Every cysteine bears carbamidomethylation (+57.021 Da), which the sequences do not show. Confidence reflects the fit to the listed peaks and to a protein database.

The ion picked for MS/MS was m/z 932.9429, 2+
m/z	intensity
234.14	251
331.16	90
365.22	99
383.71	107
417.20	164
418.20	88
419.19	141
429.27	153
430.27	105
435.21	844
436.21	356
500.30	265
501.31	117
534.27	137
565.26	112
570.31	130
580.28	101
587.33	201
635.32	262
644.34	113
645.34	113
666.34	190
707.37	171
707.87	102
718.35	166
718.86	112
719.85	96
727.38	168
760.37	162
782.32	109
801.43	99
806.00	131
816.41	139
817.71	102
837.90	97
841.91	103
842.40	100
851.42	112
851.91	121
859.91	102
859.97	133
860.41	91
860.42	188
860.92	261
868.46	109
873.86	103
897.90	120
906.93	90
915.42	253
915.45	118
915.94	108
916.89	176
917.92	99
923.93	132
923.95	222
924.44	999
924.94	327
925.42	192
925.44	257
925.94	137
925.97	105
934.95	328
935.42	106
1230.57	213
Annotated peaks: y2 = 234.14, y4 = 435.21, y5 = 534.27, y6 = 635.32, y14(2+) = 718.86, b4 = 429.27, b5 = 500.30, b6 = 587.33, b7 = 644.34, b12 = 1230.57, y3-17 = 331.16, y4-18 = 417.20, y7-18 = 718.35, precursor-18(2+) = 924.44, b5 13C = 501.31
Possible sequences: {"LSEVASGDNKQTTVSNSQ": "99%"}
Mods: none
Molecular formula: C74H125N23O33
Share of listed intensity explained: 36%
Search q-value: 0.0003
Termini: one end was not made by the enzyme
Order taken from the database: L1-V4, D8-T12, S15-N16, S17-Q18

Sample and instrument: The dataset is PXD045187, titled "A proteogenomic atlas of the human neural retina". Species sampled: Homo sapiens. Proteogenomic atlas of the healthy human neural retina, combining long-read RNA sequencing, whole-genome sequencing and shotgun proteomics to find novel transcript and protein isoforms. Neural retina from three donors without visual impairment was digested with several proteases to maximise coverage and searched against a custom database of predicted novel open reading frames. Conditions of this sample: material: neural retina; clinical group: healthy (no visual impairment). Digestion of the proteins employed chymotrypsin. Note that the instrument was timsTOF Pro 2. Low-resolution MS/MS; allow 0.5 m/z on fragment masses.